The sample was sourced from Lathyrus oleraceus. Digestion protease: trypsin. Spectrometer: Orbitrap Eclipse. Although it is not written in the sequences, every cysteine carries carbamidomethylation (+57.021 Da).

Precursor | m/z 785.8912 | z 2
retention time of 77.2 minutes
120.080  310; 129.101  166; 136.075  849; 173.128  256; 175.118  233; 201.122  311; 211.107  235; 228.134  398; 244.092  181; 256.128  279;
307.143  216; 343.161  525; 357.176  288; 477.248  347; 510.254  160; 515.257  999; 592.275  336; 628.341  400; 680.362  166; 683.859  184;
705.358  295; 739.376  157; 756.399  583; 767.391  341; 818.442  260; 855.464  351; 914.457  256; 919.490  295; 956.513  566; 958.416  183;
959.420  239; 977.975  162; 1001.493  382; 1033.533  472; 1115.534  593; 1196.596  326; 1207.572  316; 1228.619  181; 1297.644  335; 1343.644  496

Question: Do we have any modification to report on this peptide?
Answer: The answer is no.

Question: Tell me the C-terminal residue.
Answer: Lysine (K).

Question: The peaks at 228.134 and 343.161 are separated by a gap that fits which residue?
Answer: The observed gap, 115.027, agrees with the residue mass of aspartate (D), 115.027.

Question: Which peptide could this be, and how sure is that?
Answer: VQDINSFSGLESFK (99%)

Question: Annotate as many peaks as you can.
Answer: 120.080: imm(F), 129.101: y1-H2O, 211.107: b2-NH3, 228.134: b2, 343.161: b3, 357.176: internal-QDI, 510.254: y4, 680.362: y6, 767.391: y7, 914.457: y8, 1001.493: y9, 1115.534: y10, 1228.619: y11, 1343.644: y12

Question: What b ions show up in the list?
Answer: b2 and b3.

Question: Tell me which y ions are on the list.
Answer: y4, y6, y7, y8, y9, y10, y11 and y12.

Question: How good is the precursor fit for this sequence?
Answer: The error is +0.2 ppm relative to the theoretical m/z of 785.8910.